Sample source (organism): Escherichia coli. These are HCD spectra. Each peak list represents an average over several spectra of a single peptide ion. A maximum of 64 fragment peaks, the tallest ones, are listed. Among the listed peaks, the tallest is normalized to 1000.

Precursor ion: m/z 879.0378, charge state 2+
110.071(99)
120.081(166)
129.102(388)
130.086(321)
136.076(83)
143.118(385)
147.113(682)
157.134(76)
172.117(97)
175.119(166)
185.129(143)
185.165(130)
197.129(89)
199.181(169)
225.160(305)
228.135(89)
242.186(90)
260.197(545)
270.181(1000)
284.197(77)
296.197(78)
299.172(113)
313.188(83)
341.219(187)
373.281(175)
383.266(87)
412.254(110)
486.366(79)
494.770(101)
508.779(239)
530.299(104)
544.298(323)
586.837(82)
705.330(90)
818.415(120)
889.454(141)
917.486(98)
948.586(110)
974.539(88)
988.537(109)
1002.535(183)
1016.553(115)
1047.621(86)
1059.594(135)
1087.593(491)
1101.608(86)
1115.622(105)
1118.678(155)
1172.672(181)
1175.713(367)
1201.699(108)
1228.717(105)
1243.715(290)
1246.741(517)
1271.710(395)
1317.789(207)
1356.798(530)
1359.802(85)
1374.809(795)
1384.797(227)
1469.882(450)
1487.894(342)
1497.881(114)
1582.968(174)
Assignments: y1+ = 175.119; y10+ = 1118.678; y11+ = 1246.741; y12+ = 1359.802; y14+ = 1487.894; b3+ = 270.181; b4+ = 341.219; b15+ = 1469.882; b16+ = 1582.968; y11-H2O+ = 1228.717; a2+ = 143.118; a3+ = 242.186; int. VAG = 228.135; int. GIQ = 299.172; imm F = 120.081
Peptide call: AVVAGIQSSFAILLVLR [very likely, 90%]
Modifications: none
Molecular formula: C82H141N21O21
Monoisotopic mass: 1756.0611 Da
Explained intensity: 29%
Backbone bonds with an ion: 7 of 16
Residues the ladder does not order: A1-V3, S8-V15